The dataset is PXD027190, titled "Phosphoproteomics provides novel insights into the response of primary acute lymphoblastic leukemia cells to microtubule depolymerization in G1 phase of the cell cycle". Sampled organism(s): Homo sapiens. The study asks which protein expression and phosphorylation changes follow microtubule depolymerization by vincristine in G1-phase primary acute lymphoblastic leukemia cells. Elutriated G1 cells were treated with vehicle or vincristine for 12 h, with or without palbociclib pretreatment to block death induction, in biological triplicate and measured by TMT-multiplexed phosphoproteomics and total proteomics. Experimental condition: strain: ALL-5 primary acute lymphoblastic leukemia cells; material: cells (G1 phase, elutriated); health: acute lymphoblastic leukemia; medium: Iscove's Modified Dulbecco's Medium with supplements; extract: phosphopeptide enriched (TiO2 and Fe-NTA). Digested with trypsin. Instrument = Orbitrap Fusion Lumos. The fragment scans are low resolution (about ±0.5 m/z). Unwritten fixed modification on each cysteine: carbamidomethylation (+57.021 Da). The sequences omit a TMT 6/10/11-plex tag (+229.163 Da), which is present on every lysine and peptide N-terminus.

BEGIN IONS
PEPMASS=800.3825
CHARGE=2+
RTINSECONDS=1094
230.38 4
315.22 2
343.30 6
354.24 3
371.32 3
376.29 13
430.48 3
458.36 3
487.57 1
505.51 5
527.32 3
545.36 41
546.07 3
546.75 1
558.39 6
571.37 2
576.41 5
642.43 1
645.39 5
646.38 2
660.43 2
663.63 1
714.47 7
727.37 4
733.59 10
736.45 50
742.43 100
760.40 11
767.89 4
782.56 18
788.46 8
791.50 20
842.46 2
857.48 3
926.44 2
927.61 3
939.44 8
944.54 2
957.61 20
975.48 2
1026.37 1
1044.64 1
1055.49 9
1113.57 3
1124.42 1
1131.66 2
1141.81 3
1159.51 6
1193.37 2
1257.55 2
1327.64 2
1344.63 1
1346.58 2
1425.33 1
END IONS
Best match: LSQSS[Phospho]QDSSPVR [probable]
Modified residues: phosphorylation on S5; Precursor error: +0.0 ppm; Share of listed intensity explained: 38%; Species: Homo sapiens; Residues the ladder does not order: P10-R12
Marked peaks: y_3 (371.32) | y_4 (458.36) | y_5 (545.36) | y_6 (660.43) | y_7 (788.46) | b_1 (343.30) | b_2 (430.48) | b_3 (558.39) | b_4 (645.39) | b_7 (1055.49) | y_3-NH3 (354.24) | y_5-H2O (527.32) | y_8-H3PO4 (857.48) | y_9-H3PO4 (944.54) | y_11-H3PO4 (1159.51) | b_5-H3PO4 (714.47) | b_6-H3PO4 (842.46) | b_7-H3PO4 (957.61) | b_8-H3PO4 (1044.64) | b_9-H3PO4 (1131.66) | b_11-H3PO4 (1327.64) | a_1 (315.22) | parent-H2O^2 (791.50) | b_4+i (646.38)